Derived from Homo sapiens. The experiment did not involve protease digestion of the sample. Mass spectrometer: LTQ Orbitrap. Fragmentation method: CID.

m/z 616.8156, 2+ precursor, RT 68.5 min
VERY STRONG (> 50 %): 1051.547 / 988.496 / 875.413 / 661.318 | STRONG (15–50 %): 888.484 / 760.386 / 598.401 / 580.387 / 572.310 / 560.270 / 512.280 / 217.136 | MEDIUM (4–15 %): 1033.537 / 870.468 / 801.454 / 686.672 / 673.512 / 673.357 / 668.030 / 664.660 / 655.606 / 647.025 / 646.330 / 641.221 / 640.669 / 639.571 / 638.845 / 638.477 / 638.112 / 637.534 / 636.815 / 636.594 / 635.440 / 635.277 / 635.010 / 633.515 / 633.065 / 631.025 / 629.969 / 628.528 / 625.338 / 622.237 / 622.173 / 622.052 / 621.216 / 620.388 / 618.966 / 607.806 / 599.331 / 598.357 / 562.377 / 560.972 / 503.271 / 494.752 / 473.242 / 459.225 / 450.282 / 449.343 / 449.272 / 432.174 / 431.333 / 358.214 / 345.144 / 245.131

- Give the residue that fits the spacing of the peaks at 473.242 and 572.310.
  Measured gap 99.068 versus residue mass 99.068: a match to valine (V).

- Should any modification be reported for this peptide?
  No reportable modification.

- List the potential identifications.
  LMIDVTKSYY
Confidence: 0.99
Alternative assignments: nothing close

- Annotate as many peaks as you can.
  * 217.136 = a2
* 245.131 = b2
* 345.144 = y2
* 358.214 = b3
* 432.174 = y3
* 459.225 = internal-MIDV
* 473.242 = b4
* 494.752 = y8++
* 560.270 = y4
* 572.310 = b5
* 607.806 = prec-H2O++
* 661.318 = y5
* 673.357 = b6
* 760.386 = y6
* 801.454 = b7
* 870.468 = b8-H2O
* 875.413 = y7
* 888.484 = b8
* 988.496 = y8
* 1033.537 = b9-H2O
* 1051.547 = b9

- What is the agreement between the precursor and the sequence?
  Compared with the calculated m/z (616.8152), the error amounts to +0.6 ppm.

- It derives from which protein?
  Dynactin subunit 5 (DCTN5, Q9BTE1), residues 164 to 173.

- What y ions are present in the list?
  y2, y3, y4, y5, y6, y7 and y8.